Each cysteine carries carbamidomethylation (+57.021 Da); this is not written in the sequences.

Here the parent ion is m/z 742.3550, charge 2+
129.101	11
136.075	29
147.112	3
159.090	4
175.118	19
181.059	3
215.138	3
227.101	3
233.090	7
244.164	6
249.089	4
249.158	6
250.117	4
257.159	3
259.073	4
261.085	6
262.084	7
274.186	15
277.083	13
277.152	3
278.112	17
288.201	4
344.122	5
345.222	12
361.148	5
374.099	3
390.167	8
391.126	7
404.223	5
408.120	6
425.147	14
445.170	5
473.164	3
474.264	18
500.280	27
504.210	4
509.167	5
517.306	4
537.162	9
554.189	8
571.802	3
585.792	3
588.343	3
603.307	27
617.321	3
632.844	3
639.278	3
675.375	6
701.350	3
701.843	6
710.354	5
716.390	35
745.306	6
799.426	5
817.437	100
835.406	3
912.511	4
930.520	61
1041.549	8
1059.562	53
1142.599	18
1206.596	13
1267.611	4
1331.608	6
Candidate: YNM[Oxidation]ELTLEEAVR, 99%
Modified residues: oxidation on M3 | Calculated mass: 1482.7024 Da | Precursor error: -4.7 ppm | Cleavages seen: 10 of 11 | Precursor neutral mass: 1482.695 Da | Residues the ladder does not order: Y1-N2
Labelled peaks:
Imm-Y 136.075
y1 175.118
int LT 215.138
int M[Oxidation]E-CO 249.089
a2 250.117
y2-NH3 257.159
int M[Oxidation]E-H2O 259.073
b2-NH3 261.085
int NM[Oxidation] 262.084
y2 274.186
int M[Oxidation]E 277.083
b2 278.112
y3 345.222
b3-CH4SO 361.148
int M[Oxidation]EL 390.167
int NM[Oxidation]E 391.126
b3-NH3 408.120
b3 425.147
y4 474.264
int NM[Oxidation]EL 504.210
b4-NH3 537.162
b4 554.189
y5 603.307
p-CH4SO²⁺ 710.354
y6 716.390
y7-H2O 799.426
y7 817.437
y8-H2O 912.511
y8 930.520
y9-H2O 1041.549
y9 1059.562
y10-CH4SO 1142.599
y10 1206.596

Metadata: The proteins had been digested by trypsin. Tandem mass spectra were obtained on Orbitrap Fusion Lumos by means of HCD fragmentation.